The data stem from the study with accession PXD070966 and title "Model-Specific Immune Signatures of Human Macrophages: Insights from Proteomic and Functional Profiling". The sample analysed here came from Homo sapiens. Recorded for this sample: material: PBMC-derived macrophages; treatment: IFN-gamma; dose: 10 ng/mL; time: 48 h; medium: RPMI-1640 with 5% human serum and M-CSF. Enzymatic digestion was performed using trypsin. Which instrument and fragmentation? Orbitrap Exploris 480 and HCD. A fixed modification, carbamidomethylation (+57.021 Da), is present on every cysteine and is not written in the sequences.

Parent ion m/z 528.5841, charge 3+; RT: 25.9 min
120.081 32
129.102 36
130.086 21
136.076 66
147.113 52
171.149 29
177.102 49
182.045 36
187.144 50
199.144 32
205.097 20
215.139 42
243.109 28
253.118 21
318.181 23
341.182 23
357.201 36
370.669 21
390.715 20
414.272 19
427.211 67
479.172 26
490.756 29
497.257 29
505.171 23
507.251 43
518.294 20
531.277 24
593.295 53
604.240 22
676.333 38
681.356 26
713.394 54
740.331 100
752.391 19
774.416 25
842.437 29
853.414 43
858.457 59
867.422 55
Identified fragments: 129.102 = y1-H2O; 130.086 = y1-NH3; 136.076 = imm. Y; 147.113 = y1; 341.182 = y5^2+; 490.756 = y8^2+; 505.171 = b4; 507.251 = parent-CH4SO^3+; 518.294 = y4; 604.240 = b5; 681.356 = y5; 752.391 = y6; 867.422 = y7
Potential peptides:
1. DM(ox)NQVLDAYENKK (99%)
Mods: oxidation on M2; Molecular formula: C66H106N18O25S; Theoretical neutral mass: 1582.7297 Da; Precursor mass error: +0.5 ppm; Bond coverage: 7 of 12; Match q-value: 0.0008; From protein: Tryptophan--tRNA ligase, cytoplasmic (WARS1, P23381); Position in protein: 142-154; Species: Homo sapiens; Precursor neutral mass: 1582.730 Da